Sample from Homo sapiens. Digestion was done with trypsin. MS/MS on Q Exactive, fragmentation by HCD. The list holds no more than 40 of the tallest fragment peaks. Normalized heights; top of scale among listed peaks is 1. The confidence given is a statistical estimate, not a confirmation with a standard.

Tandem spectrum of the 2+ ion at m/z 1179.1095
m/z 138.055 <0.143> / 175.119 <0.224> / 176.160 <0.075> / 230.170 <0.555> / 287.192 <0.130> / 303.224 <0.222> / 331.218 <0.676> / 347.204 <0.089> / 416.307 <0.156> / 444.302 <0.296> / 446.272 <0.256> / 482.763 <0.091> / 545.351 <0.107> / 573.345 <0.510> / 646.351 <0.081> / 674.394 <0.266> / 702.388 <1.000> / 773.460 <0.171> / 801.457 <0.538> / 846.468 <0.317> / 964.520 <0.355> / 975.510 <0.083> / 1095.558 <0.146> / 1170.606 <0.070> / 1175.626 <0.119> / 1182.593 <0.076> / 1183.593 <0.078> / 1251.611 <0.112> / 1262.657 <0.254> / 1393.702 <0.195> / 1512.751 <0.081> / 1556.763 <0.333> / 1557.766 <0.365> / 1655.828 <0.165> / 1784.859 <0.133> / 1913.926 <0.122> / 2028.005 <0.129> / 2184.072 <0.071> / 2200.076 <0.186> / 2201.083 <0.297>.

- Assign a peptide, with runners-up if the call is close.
  1. [TMT6plex]-TIEEVYMSSIESLAEVTAR, 0.99

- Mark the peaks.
  702.388 → b4
331.218 → b1
230.170 → cleaved tag
801.457 → b5
573.345 → b3
1557.766 → y14 M+1
964.520 → b6
1556.763 → y14
846.468 → y8
444.302 → b2
674.394 → a4
446.272 → y4
1262.657 → y12
175.119 → y1
303.224 → a1
1393.702 → y13
773.460 → a5
1655.828 → y15
416.307 → a2
1095.558 → b7
1784.859 → y16
1913.926 → y17
1175.626 → y11
1251.611 → b9-H2O
545.351 → a3
347.204 → y3
975.510 → y9
646.351 → y6
1183.593 → b8 M+1
1182.593 → b8
1170.606 → prec-NH3 2+

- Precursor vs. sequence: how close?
  The calculated m/z comes out at 1179.1090, for an error of +0.4 ppm.

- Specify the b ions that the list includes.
  b1, b2, b3, b4, b5, b6, b7 and b8.

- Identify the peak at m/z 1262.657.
  Ion: y12. m/z: 1262.657. Corresponds to the last 12 residues (SSIESLAEVTAR), charge 1+.